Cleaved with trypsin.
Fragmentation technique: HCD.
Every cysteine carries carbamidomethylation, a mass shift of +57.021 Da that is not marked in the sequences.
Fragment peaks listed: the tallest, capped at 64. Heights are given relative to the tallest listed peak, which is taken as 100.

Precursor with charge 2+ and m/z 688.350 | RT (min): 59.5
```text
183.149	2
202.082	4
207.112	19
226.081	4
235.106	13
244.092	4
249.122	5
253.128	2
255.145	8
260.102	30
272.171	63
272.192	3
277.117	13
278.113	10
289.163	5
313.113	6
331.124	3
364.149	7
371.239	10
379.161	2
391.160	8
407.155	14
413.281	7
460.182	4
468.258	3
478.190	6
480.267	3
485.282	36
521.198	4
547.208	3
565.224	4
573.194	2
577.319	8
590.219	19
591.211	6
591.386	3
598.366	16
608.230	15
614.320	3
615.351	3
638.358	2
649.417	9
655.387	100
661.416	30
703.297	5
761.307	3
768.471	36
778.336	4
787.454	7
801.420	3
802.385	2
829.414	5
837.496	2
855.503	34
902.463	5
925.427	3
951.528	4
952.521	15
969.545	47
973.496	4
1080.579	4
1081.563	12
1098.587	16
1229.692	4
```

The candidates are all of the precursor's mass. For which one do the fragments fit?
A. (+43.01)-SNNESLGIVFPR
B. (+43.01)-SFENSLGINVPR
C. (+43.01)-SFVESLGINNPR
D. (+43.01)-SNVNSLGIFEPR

Option B, (+43.01)-SFENSLGINVPR.

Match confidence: almost certain
Annotation:
272.171 → y_2 +PR
371.239 → y_3 +V
485.282 → y_4 +N
598.366 → y_5 +I
655.387 → y_6 +G
768.471 → y_7 +L
855.503 → y_8 +S
969.545 → y_9 +N
1098.587 → y_10 +E
278.113 → b_2 +(+43.01)-SF
407.155 → b_3 +E
521.198 → b_4 +N
608.230 → b_5 +S
778.336 → b_7 +LG
255.145 → y_2-NH3
468.258 → y_4-NH3
638.358 → y_6-NH3
837.496 → y_8-H2O
951.528 → y_9-H2O
952.521 → y_9-NH3
1080.579 → y_10-H2O
1081.563 → y_10-NH3
614.320 → y_11-H2O 2+
260.102 → b_2-H2O
590.219 → b_5-H2O
703.297 → b_6-H2O
761.307 → b_7-NH3
379.161 → a_3
202.082 → int(NS)
226.081 → int(EN-H2O)
244.092 → int(EN)
249.122 → int(FE-CO)
277.117 → int(FE)
313.113 → int(ENS-H2O)
331.124 → int(ENS)
391.160 → int(FEN)
478.190 → int(FENS)